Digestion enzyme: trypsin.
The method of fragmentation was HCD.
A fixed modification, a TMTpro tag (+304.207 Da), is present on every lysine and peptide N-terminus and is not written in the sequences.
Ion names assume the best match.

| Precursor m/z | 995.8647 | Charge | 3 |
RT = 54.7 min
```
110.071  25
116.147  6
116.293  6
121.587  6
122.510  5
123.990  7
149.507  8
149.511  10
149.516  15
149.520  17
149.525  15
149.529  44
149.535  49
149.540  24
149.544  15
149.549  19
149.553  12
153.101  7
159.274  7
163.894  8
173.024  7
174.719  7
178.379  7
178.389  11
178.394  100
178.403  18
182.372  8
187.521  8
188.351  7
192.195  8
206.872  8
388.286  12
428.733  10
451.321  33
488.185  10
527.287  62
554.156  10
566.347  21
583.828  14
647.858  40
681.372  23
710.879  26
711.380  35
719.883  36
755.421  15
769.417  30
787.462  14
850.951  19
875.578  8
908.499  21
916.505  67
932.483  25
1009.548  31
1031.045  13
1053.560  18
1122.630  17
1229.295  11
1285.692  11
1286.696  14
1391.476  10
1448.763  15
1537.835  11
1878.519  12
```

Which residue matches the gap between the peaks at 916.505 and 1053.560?
They sit 137.055 apart, and that matches histidine (H) (residue mass 137.059).

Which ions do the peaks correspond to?
451.32 (y1 +K) | 566.35 (y2 +D) | 681.37 (y3 +D) | 908.50 (y5 +NI) | 1009.55 (y6 +T) | 1122.63 (y7 +L) | 1285.69 (y8 +Y) | 1448.76 (y9 +Y) | 787.46 (b5) | 916.51 (b6 +E) | 1053.56 (b7 +H) | 527.29 (b7++) | 583.83 (b8++ +L) | 647.86 (b9++ +Q) | 719.88 (b11++ +SG) | 1537.84 (b12 +V) | 769.42 (b12++) | 850.95 (b13++ +Y) | 932.48 (b14++ +Y) | 710.88 (b11-H2O++) | 110.07 (H immonium) | 711.38 (b11-H2O++ 13C) | 1286.70 (y8 13C)

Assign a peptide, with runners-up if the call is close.
PQGSIEHLQSGVYYLTNIDDK - secure

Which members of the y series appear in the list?
y1, y2, y3, y5, y6, y7, y8 and y9.

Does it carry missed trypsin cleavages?
Zero missed sites.

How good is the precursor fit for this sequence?
Calculated m/z 995.8653 implies an error of -0.6 ppm.